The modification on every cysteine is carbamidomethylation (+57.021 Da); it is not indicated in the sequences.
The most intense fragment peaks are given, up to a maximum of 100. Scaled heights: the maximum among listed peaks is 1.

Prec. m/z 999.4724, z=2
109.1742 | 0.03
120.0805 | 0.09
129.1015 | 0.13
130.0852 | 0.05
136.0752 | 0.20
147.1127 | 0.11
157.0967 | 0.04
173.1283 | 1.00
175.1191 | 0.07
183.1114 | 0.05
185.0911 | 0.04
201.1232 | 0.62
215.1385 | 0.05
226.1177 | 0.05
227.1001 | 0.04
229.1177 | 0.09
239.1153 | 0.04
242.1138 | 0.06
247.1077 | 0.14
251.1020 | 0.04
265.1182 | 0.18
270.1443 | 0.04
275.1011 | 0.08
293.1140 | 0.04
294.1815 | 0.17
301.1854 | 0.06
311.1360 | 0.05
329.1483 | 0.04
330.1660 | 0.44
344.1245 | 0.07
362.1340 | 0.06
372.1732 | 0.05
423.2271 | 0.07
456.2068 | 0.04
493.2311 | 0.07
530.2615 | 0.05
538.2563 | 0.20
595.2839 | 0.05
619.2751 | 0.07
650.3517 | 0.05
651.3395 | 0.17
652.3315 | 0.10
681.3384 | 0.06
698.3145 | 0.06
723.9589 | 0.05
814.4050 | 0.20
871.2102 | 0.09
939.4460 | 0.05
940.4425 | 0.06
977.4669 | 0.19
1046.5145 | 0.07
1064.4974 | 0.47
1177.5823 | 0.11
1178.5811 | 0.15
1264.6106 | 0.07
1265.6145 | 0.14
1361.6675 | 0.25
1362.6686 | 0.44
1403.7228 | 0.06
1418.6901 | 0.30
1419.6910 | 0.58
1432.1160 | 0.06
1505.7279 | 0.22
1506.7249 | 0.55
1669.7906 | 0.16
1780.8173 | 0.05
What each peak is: F immonium 120.0805 | y1-H2O+ 129.1015 | y1-NH3+ 130.0852 | Y immonium 136.0752 | y1+ 147.1127 | int(PS-CO) 157.0967 | a2+ 173.1283 | b2-H2O+ 183.1114 | int(PS) 185.0911 | b2+ 201.1232 | int(VE) 229.1177 | int(SGP) 242.1138 | int(YS) 251.1020 | int(EY-CO) 265.1182 | int(EY-H2O) 275.1011 | int(EY) 293.1140 | y2+ 294.1815 | int(SGPS) 329.1483 | b3+ 330.1660 | y3+ 423.2271 | b4+ 493.2311 | y4+ 538.2563 | b6-H2O+ 619.2751 | y5+ 651.3395 | y11++ 681.3384 | y6+ 814.4050 | y16-NH3++ 940.4425 | y7+ 977.4669 | y8+ 1064.4974 | y9+ 1177.5823 | y9+ isotope 1178.5811 | y10+ 1264.6106 | y11+ 1361.6675 | y12+ 1418.6901 | y13+ 1505.7279 | y15-NH3+ 1780.8173
Ranked matches:
1. TVEYSGPSLSYYIN(deam)EFK, probability 99%
Mods: deamidation on N14; Monoisotopic mass: 1996.9306 Da; Matched intensity: 65%; Bond coverage: 15 of 16; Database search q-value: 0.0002; Species: Pisum sativum; Order taken from the database: T1-V2

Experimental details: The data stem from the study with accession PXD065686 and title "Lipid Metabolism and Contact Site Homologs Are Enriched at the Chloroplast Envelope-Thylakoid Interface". This one is from Lathyrus oleraceus. Cleaved with trypsin. Instrument for these spectra: Orbitrap Eclipse.